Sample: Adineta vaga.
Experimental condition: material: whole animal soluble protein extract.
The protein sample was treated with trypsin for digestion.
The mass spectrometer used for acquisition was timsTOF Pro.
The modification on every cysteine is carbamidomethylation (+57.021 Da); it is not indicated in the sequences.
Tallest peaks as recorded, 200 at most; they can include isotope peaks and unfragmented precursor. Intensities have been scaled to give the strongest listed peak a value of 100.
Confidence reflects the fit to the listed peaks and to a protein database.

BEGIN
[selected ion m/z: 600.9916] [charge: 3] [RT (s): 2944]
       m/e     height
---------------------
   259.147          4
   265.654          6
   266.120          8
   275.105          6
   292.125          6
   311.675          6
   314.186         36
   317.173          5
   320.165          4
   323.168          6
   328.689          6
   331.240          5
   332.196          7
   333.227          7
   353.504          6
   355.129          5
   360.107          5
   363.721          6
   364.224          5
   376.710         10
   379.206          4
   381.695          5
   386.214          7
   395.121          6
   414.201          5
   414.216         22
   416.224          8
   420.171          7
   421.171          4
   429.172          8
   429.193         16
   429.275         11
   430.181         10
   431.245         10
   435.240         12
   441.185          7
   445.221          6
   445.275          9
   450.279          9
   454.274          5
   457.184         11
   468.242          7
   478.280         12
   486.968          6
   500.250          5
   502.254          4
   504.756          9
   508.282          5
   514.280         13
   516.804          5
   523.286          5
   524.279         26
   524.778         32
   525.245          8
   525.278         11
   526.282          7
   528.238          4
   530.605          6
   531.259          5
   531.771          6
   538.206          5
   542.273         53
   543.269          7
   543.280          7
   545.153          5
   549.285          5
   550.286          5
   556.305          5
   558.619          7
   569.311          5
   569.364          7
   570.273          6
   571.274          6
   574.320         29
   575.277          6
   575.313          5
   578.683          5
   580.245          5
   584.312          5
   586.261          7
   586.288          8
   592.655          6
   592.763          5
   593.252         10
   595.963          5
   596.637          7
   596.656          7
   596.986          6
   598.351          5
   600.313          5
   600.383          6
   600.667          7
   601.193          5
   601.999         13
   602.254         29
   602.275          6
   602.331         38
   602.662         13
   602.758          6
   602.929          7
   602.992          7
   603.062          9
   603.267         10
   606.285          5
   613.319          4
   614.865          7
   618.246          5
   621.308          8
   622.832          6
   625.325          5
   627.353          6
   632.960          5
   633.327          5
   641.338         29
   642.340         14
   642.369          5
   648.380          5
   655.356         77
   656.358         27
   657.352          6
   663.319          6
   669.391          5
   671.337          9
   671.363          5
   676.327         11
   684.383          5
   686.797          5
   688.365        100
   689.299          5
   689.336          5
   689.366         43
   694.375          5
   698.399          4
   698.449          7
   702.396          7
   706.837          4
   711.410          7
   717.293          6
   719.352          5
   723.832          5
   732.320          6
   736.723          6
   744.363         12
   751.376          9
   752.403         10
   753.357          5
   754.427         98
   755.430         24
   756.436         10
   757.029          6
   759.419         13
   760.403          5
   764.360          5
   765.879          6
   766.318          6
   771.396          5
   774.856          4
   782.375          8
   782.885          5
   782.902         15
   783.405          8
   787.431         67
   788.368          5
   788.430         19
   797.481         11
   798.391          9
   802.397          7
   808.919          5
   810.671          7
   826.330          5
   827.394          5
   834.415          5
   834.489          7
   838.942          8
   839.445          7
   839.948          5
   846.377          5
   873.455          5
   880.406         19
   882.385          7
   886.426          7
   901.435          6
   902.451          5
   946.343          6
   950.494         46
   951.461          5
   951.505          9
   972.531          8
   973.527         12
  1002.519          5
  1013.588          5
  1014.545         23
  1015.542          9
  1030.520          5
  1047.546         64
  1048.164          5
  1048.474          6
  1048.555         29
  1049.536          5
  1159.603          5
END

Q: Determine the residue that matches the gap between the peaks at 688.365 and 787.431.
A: With a residue mass of 99.068, valine (V) matches the gap of 99.066.

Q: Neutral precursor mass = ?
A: Neutral mass: 1799.953 Da; formula: (m/z − 1.00728) × 3.

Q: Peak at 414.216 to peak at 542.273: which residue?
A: With a residue mass of 128.059, glutamine (Q) matches the gap of 128.057.

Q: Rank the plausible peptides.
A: IYHQIVPYVNENALK
Chance of being right: 99%

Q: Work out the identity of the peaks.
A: 331.240 y3 +ALK; 445.275 y4 +N; 574.320 y5 +E; 688.365 y6 +N; 787.431 y7 +V; 950.494 y8 +Y; 1047.546 y9 +P; 524.279 y9^2; 694.375 y12^2 +QIV; 414.216 b3 +IYH; 542.273 b4 +Q; 655.356 b5 +I; 754.427 b6 +V; 1014.545 b8 +PY; 771.396 b13^2; 556.305 y5-18; 671.337 y6-17; 1030.520 y9-17; 259.147 b2-18; 525.245 b4-17; 386.214 a3; 514.280 a4; 429.172 int. NENA; 478.280 int. HQIV; 524.778 y9^2 13C; 525.278 y9^2 13C2; 543.280 b4 13C; 656.358 b5 13C; 689.366 y6 13C; 755.430 b6 13C; 756.436 b6 13C2; 788.430 y7 13C; 951.505 y8 13C; 1015.542 b8 13C; 1048.555 y9 13C

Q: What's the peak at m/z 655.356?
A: Ion: b5. m/z: 655.356. Corresponds to the first 5 residues (IYHQI), charge 1+.